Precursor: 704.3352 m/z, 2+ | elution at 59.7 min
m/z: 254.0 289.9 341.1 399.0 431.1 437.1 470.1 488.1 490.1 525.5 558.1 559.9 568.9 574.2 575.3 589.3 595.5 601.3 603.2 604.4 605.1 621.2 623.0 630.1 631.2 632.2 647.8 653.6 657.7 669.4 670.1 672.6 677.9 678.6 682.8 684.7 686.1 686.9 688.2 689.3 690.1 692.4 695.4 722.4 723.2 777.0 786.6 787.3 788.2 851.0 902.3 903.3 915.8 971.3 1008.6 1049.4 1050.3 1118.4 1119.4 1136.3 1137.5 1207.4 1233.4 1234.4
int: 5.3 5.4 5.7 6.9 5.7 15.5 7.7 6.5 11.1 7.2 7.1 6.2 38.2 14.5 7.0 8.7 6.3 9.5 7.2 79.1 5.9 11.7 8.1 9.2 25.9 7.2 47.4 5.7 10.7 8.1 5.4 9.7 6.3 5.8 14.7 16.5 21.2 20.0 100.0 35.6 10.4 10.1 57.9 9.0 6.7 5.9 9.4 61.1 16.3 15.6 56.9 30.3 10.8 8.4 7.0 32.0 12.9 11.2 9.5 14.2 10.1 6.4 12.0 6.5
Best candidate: LSASFDVGGHFDR
Reliability: confident, 99%
Formula: C62H90N18O20
Mass error: -1.4 ppm
Explained intensity: 70%
Cleavages seen: 12 of 12
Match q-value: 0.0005
Residues whose order the peaks leave open: none
Peak identities:
b3-H2O 254.0
y2 289.9
b4-H2O 341.1
y3 437.1
b5-H2O 488.1
y10++ 568.9
y4 574.2
y4 isotope 575.3
b6-H2O 603.2
y11++ 604.4
b6 621.2
y5 631.2
y5 isotope 632.2
y12++ 647.8
y6 688.2
y6 isotope 689.3
p-H2O++ 695.4
y7 787.3
y7 isotope 788.2
y8 902.3
y8 isotope 903.3
b10 971.3
y9 1049.4
y9 isotope 1050.3
b11 1118.4
y10 1136.3
y10 isotope 1137.5
y11 1207.4
b12 1233.4
b12 isotope 1234.4

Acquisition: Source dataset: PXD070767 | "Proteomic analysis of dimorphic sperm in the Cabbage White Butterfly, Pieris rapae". The sample derives from Pieris rapae rapae. The study characterizes the sperm proteome of the Cabbage White butterfly, comparing fertilizing eupyrene sperm with anucleate apyrene sperm. Sperm morphs were separated by panning from wild-caught adult males, pooled three males per biological replicate (six per morph), and analyzed label-free with technical replicates. The sample: health: wild-caught adult male. Cleavage enzyme: trypsin. MS instrument: Orbitrap Fusion Lumos | fragmentation: CID. Expect fragment mass errors of up to 0.5 m/z.